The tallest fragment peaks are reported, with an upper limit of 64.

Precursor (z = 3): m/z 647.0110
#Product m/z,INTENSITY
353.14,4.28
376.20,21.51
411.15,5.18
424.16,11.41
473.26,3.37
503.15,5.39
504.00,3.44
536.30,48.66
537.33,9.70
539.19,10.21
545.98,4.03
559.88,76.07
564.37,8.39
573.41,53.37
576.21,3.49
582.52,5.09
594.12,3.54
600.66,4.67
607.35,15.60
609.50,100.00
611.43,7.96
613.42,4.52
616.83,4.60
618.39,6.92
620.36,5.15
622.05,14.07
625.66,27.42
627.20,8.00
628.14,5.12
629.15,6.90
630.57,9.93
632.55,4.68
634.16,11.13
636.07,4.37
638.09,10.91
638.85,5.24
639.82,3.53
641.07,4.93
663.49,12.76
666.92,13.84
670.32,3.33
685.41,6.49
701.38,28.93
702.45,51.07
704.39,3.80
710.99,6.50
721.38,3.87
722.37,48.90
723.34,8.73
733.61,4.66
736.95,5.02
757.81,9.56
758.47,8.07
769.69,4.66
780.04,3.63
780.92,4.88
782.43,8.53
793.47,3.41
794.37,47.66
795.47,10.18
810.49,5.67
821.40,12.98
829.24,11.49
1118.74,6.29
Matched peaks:
376.20: y1 +K[+229.1629]
536.30: y2 +C[+57.0215]
607.35: y3 +A
722.37: y4 +D
821.40: y5 +V
573.41: y8++ +PNL
564.37: b3 +[+229.1629]-GNY
663.49: b4 +V
794.37: b5 +M
559.88: b8++ +PNL
609.50: b9++ +V
666.92: b10++ +D
702.45: b11++ +A
782.43: b12++ +C[+57.0215]
704.39: y4-H2O
537.33: y2 M+1
723.34: y4 M+1
795.47: b5 M+1
Sequence: [+229.1629]-GNYVMPNLVDAC[+57.0215]K[+229.1629]
Chance of being right: 99%
Formula: C79[13C]8H141N19[15N]2O24S2 | Theoretical neutral mass: 1938.0109 Da | Precursor error: +0.1 ppm | Explained intensity: 63% | Neutral mass: 1938.011 Da | Order taken from the database: G1-Y3, P6-L8

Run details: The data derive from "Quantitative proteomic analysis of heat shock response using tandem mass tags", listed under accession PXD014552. This sample is of Saccharomyces cerevisiae origin. Recorded for this sample: run type: fraction series; method: TMT 2-plex, multinotch SPS-MS3, Orbitrap Fusion; fraction: super-fraction 8. Low-resolution MS/MS; allow 0.5 m/z on fragment masses.